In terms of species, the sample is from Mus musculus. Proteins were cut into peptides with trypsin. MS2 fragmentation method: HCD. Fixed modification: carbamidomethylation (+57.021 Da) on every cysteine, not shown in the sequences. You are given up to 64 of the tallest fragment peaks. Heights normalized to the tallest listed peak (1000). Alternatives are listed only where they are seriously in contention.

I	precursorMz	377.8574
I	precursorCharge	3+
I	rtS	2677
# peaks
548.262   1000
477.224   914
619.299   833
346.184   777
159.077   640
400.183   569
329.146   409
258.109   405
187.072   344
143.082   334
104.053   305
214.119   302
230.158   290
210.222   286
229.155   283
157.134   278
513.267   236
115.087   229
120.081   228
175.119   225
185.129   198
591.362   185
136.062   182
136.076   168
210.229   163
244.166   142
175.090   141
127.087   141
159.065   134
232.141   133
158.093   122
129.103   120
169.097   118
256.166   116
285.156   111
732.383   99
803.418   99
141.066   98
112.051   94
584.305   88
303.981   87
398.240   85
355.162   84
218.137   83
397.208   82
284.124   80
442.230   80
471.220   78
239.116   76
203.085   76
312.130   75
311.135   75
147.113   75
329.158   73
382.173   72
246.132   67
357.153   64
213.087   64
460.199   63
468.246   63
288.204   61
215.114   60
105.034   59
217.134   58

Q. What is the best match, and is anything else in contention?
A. DAAAALAAMNGR
Confidence in the match: very strong, 99%
Not ruled out: none found

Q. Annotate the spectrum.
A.
- y1, 175.119
- y2, 232.141
- y3, 346.184
- y4, 477.224
- y4(2+), 239.116
- y5, 548.262
- y6, 619.299
- y7, 732.383
- y8, 803.418
- b2, 187.072
- b3, 258.109
- b4, 329.146
- b5, 400.183
- b6, 513.267
- b7, 584.305
- y1-NH3, 158.093
- y2-NH3, 215.114
- y3-NH3, 329.158
- y4-NH3, 460.199
- b4-H2O, 311.135
- b5-H2O, 382.173
- a2, 159.077
- int. AA-CO, 115.087
- int. AA, 143.082
- int. AL-CO, 157.134
- int. AM-CO, 175.090
- int. AL, 185.129
- int. AM, 203.085
- int. AAA, 214.119
- int. AAL, 256.166
- int. AAAA, 285.156
- immonium M, 104.053

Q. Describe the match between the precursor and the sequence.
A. The error is +0.1 ppm, given a calculated m/z of 377.8574.

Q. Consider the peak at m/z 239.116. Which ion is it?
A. m/z 239.116 is y4(2+): the last 4 residues (MNGR), charge 2+.

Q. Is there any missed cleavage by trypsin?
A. Count: 0.

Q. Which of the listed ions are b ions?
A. b2, b3, b4, b5, b6 and b7.